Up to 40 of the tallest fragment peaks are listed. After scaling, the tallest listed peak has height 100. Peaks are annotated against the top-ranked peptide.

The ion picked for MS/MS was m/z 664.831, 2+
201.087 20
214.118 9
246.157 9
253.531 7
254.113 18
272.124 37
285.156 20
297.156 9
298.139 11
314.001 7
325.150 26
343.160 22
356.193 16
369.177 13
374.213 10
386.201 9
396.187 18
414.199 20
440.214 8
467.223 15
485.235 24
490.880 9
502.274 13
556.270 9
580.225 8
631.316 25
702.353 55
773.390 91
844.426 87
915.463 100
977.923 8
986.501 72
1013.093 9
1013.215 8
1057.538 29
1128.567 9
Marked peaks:
246.157: y2 +AR
374.213: y3 +Q
502.274: y4 +Q
631.316: y5 +E
702.353: y6 +A
773.390: y7 +A
844.426: y8 +A
915.463: y9 +A
986.501: y10 +A
1057.538: y11 +A
1128.567: y12 +A
201.087: b2 +EA
272.124: b3 +A
343.160: b4 +A
414.199: b5 +A
485.235: b6 +A
556.270: b7 +A
254.113: b3-H2O
325.150: b4-H2O
396.187: b5-H2O
467.223: b6-H2O
386.201: a5
214.118: int AAA
285.156: int AAAA
Sequence: EAAAAAAAAEQQAR
Confidence: firm
Other candidates: n/a
PTMs: none
Bonds covered: 11 of 13
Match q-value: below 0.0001
Protein match: UAS domain-containing protein (CTHT_0011650, G0S0Y2)
Protein positions: 365-378
Precursor neutral mass: 1327.647 Da
Stretches of unproven order: E1-A2, A13-R14

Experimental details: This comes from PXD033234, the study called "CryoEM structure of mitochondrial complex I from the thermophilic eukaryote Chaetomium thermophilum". Species of origin: Thermochaetoides thermophila. The proteins had been digested by trypsin. Instrument: Orbitrap Fusion Lumos; fragmentation: HCD.